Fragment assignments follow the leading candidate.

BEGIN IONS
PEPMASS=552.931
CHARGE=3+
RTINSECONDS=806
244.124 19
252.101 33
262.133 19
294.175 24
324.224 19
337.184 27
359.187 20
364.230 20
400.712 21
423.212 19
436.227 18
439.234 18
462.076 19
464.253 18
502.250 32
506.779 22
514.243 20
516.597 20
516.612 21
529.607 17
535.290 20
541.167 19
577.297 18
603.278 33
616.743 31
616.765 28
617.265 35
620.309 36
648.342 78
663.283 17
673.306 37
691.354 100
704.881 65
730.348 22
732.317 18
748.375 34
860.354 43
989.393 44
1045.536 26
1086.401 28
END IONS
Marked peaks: 262.13 (y2), 359.19 (y3), 860.35 (y7), 989.39 (y8), 616.77 (y10^2), 673.31 (y11^2), 244.12 (y2-18), 294.18 (b3-18), 617.27 (y10^2 M+1)
Assignment: TPLLDKEEEENPDK
How sure: good
Modifications: none
Backbone bonds with an ion: 6 of 13
Order not fixed by the main ion series: T1-L3, D5-K6, E8-N11, D13-K14

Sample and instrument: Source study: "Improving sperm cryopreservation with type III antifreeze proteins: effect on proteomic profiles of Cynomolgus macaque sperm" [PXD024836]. Cleaved with trypsin. Instrument = timsTOF Pro.